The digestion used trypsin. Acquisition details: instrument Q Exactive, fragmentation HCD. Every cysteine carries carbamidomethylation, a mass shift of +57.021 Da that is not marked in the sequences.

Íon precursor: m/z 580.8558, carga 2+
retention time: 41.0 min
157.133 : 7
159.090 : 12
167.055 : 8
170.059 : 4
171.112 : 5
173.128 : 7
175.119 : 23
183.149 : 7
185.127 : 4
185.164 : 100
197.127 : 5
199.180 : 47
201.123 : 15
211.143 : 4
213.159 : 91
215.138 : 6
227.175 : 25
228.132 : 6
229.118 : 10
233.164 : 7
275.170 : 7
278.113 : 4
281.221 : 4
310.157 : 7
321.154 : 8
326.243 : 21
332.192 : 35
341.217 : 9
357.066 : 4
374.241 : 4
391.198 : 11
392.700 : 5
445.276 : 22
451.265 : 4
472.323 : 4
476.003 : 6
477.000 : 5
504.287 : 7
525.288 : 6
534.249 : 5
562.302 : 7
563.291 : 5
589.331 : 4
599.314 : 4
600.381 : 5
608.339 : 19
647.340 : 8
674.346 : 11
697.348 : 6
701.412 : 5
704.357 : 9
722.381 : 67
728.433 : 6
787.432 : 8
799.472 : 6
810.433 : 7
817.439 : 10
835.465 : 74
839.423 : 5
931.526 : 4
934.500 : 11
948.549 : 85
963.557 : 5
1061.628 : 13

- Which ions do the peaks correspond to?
  y3: 275.170
y4: 332.192
y5: 445.276
y6: 608.339
y7: 722.381
y8: 835.465
y9: 948.549
y10: 1061.628
b2: 213.159
b3: 326.243
y2-NH3: 201.123
y9-NH3: 931.526
a2: 185.164
internal IG: 171.112
internal LL-CO: 199.180
internal LL: 227.175
internal LN: 228.132
internal NY: 278.113
internal LLN: 341.217
internal LNY: 391.198

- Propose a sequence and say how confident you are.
  VLLLNYIGGAK (prob. 99%)

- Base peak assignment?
  It is a2 at m/z 185.164: the first 2 residues (VL), charge 1+, minus CO.